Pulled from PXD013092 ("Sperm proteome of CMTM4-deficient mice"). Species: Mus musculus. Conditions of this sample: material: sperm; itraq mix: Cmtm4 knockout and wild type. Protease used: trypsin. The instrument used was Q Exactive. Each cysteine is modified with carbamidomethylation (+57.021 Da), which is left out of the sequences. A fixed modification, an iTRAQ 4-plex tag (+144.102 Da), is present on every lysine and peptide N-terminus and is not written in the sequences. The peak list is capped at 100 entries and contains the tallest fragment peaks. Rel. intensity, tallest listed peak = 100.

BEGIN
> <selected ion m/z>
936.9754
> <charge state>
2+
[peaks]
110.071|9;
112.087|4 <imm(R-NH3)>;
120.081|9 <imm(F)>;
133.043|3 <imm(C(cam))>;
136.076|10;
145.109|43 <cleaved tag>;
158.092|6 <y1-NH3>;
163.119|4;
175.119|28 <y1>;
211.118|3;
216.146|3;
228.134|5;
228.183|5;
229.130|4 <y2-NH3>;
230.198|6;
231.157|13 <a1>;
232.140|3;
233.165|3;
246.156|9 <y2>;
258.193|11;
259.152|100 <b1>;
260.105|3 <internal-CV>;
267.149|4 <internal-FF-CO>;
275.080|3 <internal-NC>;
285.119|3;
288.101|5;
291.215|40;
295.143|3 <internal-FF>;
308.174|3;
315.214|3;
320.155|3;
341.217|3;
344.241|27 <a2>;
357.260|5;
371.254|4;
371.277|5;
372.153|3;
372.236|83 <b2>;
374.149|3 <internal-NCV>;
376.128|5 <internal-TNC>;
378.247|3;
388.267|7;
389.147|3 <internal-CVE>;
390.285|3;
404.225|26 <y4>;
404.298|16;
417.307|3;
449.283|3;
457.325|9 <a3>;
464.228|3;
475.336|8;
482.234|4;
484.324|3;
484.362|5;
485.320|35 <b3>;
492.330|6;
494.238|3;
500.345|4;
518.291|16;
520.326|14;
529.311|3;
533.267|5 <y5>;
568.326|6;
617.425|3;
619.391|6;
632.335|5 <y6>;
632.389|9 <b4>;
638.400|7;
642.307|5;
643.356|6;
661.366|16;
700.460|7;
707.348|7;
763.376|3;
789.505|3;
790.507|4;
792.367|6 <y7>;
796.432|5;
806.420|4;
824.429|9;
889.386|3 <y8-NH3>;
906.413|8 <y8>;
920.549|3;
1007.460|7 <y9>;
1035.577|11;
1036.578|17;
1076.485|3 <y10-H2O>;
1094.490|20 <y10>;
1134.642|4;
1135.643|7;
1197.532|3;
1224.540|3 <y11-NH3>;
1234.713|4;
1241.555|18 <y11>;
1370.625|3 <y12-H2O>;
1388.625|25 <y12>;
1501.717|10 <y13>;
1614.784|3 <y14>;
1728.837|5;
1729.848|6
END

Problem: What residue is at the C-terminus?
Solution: Arginine, i.e. R.

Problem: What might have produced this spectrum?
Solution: NIIFFSTNCVEGTAR (0.99)

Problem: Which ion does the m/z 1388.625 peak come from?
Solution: The ion y12 gives the peak at m/z 1388.625; it corresponds to the last 12 residues (FFSTNCVEGTAR), charge 1+.

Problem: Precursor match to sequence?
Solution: Theoretical m/z 936.9734; mass error +2.2 ppm.